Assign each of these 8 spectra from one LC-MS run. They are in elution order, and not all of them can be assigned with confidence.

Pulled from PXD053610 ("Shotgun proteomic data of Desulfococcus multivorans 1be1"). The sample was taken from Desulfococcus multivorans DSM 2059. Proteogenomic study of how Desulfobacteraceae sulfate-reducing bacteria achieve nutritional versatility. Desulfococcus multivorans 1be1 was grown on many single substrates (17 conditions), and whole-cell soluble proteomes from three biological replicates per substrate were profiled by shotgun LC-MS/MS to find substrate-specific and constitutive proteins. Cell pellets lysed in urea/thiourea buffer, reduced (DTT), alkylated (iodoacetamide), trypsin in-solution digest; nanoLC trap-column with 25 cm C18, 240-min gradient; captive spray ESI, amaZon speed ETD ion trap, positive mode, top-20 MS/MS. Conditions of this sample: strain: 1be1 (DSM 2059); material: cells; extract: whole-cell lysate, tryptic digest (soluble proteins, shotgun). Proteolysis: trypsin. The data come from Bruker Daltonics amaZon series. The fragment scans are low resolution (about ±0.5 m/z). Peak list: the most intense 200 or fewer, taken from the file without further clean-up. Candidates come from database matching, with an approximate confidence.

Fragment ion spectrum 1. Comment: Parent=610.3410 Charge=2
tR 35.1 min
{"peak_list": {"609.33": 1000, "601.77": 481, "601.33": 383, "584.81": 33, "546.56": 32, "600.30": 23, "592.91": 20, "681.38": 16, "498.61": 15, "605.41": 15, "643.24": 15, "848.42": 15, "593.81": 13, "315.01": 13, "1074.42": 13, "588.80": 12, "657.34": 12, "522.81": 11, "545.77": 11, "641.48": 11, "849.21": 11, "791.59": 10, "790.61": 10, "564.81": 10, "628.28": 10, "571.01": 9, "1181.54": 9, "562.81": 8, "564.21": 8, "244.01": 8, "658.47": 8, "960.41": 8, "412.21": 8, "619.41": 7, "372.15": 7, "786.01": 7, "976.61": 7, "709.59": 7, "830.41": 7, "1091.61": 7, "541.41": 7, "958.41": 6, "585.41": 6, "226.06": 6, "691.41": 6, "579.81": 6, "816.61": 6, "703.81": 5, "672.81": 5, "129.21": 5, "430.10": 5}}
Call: EKGDSFAIKPK
Certainty: 0.65
Other contenders: -
Annotated peaks:
b3	315.01
y10(2+)	545.77
parent-H2O(2+)	601.77
y7	790.61
b8	848.42

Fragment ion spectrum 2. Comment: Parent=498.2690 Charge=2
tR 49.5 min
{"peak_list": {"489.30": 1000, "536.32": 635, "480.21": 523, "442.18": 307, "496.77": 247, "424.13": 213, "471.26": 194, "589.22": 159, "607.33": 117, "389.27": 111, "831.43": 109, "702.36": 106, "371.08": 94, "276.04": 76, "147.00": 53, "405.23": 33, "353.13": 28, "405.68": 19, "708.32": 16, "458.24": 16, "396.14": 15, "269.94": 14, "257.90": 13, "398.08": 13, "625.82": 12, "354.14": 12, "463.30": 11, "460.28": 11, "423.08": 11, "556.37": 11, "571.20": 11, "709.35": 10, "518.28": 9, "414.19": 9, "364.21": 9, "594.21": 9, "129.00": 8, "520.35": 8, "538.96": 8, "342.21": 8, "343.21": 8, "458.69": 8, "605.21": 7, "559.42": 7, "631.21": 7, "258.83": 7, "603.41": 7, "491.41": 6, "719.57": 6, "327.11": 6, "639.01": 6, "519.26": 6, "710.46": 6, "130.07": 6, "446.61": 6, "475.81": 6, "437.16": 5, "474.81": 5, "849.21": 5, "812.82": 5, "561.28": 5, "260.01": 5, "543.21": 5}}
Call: EGTTAFLEK
Certainty: 0.98
Other contenders: -
Molecular formula: C44H70N10O16; Intensity explained: 63%; Backbone bonds with an ion: 5 of 8; Protein match: Enoyl-CoA hydratase/isomerase (dsmv_0918, S7U6C0)
Annotated peaks:
y1	147.00
y2	276.04
b4-H2O or y3-H2O	371.08
y3	389.27
y7(2+)	405.23
b5-H2O	442.18
parent-H2O(2+)	489.30
y4	536.32
b6-H2O	589.22
y5 or b6	607.33
b7-H2O	702.36
b8-H2O	831.43

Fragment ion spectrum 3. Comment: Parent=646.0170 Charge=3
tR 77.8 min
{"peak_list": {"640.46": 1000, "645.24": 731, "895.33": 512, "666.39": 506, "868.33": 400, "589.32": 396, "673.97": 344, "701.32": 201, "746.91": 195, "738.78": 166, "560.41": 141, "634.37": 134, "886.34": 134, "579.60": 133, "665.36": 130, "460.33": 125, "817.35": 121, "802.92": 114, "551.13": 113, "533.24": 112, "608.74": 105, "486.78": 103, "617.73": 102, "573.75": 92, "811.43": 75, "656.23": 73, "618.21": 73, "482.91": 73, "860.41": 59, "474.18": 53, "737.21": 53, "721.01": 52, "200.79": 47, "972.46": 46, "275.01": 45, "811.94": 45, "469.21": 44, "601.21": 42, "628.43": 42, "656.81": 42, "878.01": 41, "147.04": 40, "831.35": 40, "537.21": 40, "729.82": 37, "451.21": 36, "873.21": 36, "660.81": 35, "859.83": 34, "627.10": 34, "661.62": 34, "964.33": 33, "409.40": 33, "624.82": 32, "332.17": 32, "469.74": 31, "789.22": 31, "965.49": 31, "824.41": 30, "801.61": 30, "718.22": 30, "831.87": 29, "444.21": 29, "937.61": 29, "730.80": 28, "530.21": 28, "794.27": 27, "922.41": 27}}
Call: no confident match

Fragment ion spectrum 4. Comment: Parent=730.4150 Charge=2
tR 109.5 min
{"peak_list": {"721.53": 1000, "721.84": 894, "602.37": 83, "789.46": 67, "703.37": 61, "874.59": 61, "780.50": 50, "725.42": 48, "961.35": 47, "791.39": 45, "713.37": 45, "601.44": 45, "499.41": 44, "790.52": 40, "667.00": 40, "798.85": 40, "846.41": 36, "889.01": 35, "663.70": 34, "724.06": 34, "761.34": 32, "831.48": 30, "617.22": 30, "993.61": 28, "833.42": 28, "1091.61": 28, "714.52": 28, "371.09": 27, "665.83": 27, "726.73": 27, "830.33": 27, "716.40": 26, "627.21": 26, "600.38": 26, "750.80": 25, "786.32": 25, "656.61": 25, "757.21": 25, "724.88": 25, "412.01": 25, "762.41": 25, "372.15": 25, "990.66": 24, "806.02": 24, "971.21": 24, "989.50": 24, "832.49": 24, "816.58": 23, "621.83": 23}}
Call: EELVDLVYKPVR
Certainty: 0.90
Other contenders: -
Molecular formula: C67H110N16O20; Intensity explained: 33%; Backbone bonds with an ion: 2 of 11; Protein match: Adenylylsulfate reductase, alpha subunit (dsmv_0618, S7UU91)
Annotated peaks:
y4	499.41
parent-H2O(2+)	721.53
b7-H2O	780.50
y7	874.59

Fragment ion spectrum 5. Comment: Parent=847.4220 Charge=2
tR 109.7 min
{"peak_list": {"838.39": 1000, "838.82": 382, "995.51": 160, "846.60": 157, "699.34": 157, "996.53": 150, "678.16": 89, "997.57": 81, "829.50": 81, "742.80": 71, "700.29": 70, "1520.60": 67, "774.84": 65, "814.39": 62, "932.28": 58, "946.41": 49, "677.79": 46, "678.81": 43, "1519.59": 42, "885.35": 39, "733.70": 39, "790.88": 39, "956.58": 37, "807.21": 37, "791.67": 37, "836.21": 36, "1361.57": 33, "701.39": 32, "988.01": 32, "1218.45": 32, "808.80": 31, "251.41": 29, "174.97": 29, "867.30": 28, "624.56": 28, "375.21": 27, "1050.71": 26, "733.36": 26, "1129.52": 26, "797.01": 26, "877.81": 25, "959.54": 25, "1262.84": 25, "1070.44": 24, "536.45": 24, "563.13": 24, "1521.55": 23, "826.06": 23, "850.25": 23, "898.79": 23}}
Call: LPEHFNAADYFVDR
Certainty: 0.99
Other contenders: -
Molecular formula: C78H108N20O23; Intensity explained: 48%; Backbone bonds with an ion: 8 of 13; Protein match: Benzoate-CoA ligase family (dsmv_3729, S7VKC0)
Annotated peaks:
y1	174.97
y11(2+)	678.16
y5	699.34
y5 13C	700.29
y13(2+)	790.88
y6	814.39
parent-H2O(2+)	838.39
y7-H2O	867.30
y7	885.35
y8	956.58
b9	995.51
y9	1070.44
b13	1519.59

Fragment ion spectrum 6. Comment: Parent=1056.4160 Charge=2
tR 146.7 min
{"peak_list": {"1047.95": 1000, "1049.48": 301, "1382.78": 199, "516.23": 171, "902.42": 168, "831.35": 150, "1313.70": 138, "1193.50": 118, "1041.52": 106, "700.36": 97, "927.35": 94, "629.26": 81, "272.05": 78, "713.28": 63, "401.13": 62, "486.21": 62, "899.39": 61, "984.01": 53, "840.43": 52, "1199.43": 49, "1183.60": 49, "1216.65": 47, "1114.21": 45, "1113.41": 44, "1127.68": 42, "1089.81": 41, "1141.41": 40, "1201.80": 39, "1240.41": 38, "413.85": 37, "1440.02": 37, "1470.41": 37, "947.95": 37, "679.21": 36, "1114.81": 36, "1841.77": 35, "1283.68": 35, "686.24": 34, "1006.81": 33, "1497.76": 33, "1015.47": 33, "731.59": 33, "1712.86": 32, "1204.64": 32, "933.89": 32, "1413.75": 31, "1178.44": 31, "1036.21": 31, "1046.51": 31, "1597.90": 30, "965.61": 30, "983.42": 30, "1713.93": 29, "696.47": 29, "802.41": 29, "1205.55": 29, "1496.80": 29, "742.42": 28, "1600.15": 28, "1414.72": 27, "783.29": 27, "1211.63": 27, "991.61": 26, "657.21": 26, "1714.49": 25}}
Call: unassigned

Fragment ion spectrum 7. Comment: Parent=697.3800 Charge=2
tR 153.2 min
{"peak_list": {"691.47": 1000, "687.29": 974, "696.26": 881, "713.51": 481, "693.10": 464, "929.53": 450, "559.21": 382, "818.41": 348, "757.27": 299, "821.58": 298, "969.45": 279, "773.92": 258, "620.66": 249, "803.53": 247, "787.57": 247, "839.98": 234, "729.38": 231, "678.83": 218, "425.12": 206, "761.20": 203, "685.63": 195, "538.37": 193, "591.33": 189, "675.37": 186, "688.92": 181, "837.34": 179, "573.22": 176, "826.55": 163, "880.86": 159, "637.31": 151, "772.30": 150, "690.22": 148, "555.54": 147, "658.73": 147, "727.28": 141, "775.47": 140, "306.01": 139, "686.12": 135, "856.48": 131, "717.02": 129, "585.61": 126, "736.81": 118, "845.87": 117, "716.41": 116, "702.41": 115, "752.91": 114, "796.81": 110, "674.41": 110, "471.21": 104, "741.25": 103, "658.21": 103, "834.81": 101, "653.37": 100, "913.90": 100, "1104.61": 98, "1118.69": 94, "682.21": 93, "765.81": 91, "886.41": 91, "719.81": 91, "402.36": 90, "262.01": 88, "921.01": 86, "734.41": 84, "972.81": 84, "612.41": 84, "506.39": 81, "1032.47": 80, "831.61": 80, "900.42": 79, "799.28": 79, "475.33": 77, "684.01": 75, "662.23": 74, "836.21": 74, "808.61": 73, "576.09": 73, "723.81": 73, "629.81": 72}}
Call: DDGATILAVIYDK
Certainty: 0.65
Other contenders: -
Annotated peaks:
y2	262.01
y3	425.12
y4	538.37
b6	573.22
y5	637.31
b8	757.27
b9	856.48
b10	969.45

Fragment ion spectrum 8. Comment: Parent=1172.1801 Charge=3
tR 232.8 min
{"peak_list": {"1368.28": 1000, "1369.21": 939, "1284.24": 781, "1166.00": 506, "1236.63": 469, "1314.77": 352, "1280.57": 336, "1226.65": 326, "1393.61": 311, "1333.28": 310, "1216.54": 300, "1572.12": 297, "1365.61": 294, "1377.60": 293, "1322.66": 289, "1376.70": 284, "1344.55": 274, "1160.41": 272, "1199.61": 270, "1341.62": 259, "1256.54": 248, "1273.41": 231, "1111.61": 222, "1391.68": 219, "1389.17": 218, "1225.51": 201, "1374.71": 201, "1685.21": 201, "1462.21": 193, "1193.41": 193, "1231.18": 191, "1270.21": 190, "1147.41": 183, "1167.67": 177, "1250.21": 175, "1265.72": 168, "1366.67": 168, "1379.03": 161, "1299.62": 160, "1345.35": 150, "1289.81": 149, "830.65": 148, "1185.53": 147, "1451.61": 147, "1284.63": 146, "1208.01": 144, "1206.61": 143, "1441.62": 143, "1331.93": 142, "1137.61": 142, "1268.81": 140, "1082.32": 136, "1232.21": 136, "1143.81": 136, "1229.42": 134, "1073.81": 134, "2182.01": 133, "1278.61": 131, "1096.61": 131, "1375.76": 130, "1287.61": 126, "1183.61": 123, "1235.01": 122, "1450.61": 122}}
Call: none found